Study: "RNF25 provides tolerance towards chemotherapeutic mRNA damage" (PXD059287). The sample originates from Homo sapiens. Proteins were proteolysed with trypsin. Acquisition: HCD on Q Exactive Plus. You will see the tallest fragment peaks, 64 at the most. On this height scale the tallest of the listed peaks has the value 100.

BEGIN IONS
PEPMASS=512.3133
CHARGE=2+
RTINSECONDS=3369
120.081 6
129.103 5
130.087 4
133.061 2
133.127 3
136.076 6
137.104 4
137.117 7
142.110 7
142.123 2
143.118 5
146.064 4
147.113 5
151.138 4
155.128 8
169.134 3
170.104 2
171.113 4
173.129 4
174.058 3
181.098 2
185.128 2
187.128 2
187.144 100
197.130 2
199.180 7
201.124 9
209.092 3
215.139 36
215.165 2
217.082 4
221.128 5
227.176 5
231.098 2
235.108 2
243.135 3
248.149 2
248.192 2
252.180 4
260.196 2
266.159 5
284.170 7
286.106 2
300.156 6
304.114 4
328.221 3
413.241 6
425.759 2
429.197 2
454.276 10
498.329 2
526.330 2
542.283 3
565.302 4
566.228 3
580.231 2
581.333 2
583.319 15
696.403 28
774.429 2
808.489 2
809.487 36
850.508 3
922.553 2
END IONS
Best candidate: TLILEGLEK(+8) (99%)
Modifications: a heavy SILAC label on K9
Molecular formula: C40[13C]6H82N8[15N]2O15
Monoisotopic mass: 1022.6103 Da
Intensity explained: 68%
Assignments: a2+ 187.144 | y7+ 809.487 | b2+ 215.139 | y6+ 696.403 | y5+ 583.319 | y4+ 454.276 | y1+ 155.128 | y2+ 284.170 | int. LI-CO 199.180 | y1-H2O+ 137.117 | int. LEG 300.156 | int. ILEG 413.241 | int. GL-CO 143.118 | y2-H2O+ 266.159 | int. LI 227.176 | y5-H2O+ 565.302 | int. GL 171.113 | b3+ 328.221 | int. LE 243.135 | int. EGLE 429.197 | b2-H2O+ 197.130